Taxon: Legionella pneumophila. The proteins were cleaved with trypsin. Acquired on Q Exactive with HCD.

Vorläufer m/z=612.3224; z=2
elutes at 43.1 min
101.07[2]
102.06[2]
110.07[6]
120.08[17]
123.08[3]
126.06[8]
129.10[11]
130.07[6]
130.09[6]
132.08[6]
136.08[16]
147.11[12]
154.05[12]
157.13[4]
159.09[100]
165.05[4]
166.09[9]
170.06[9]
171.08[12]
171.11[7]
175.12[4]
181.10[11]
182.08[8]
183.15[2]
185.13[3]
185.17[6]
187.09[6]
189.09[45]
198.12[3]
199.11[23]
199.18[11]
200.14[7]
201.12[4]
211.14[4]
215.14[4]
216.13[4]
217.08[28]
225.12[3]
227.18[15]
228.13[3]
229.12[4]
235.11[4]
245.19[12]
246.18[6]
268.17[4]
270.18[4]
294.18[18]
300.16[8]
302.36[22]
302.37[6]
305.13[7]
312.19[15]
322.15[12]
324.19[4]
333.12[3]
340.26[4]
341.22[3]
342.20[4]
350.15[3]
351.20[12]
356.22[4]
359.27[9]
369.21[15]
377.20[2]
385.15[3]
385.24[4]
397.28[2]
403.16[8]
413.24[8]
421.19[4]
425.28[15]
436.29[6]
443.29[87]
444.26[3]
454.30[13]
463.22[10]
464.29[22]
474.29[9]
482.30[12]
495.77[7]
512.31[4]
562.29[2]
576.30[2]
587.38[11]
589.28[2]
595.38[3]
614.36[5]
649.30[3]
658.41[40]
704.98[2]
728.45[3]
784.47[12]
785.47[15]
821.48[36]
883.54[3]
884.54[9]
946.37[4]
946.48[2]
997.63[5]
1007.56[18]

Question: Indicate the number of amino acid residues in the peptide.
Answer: 10 residues long.

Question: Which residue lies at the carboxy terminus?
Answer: Lysine, symbol K.

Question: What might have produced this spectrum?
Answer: SEWYALDLVK
Conf.: 99%

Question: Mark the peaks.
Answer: 159.09: imm. W | 189.09: a2 | 658.41: y6 | 821.48: y7 | 217.08: b2 | 1007.56: y8 | 136.08: imm. Y | 147.11: y1 | 129.10: y1-H2O | 587.38: y5 | 463.22: internal-YALD | 359.27: y3 | 474.29: y4 | 300.16: internal-ALD | 413.24: internal-ALDL | 403.16: b3 | 495.77: y8-NH3^2 | 130.09: y1-NH3 | 246.18: y2 | 421.19: internal-WYA | 342.20: internal-LDL | 385.15: b3-H2O | 102.06: imm. E

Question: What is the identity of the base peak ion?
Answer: m/z 159.09 is labelled imm. W, which refers to the immonium ion of tryptophan.

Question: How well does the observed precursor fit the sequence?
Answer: Using the theoretical m/z of 612.3190, one obtains an error of +5.6 ppm.

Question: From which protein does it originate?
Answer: Succinate dehydrogenase flavoprotein subunit (sdhA, A0AAN5KTJ4), residues 162 to 171.

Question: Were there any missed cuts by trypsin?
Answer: No missed sites.